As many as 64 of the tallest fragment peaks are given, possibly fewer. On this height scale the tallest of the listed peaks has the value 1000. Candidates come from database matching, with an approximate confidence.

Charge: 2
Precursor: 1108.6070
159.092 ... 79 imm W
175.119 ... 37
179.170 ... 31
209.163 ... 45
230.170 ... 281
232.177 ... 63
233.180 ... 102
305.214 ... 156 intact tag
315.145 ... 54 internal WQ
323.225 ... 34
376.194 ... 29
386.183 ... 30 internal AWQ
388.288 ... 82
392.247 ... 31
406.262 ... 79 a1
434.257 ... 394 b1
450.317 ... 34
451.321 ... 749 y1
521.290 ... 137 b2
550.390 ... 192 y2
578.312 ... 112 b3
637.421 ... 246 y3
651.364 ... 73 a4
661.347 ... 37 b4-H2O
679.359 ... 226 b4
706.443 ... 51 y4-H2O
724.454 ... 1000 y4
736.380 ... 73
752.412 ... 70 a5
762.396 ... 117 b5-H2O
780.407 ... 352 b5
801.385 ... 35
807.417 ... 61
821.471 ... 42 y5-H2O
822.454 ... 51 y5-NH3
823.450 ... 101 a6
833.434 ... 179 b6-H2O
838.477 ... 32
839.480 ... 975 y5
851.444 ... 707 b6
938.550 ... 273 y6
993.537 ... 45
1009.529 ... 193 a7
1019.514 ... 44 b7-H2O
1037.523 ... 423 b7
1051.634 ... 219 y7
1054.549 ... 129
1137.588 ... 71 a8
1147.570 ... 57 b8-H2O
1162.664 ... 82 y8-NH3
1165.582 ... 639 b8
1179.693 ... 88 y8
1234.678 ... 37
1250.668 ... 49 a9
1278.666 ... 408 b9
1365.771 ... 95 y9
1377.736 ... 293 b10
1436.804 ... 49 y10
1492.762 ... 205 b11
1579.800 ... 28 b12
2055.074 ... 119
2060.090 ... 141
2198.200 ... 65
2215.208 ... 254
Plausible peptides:
1. (tmtpro)-ESGTTAWQLVN(deam)SSVK(tmtpro), probability 0.99
Chemical formula: C85[13C]14H160N20[15N]4O32; Calculated mass: 2215.1982 Da; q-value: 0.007; From protein: Titin (TTN, Q8WZ42); Residues: 29709-29723; Organism: Homo sapiens; Neutral mass: 2215.199 Da

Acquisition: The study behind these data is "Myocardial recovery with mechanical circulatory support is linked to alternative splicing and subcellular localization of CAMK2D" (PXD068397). Organism of origin: Homo sapiens. Digestion: trypsin. These spectra were measured on Q Exactive HF-X. Fragment m/z values are singly charged equivalents where a charge could be assigned, and as recorded otherwise.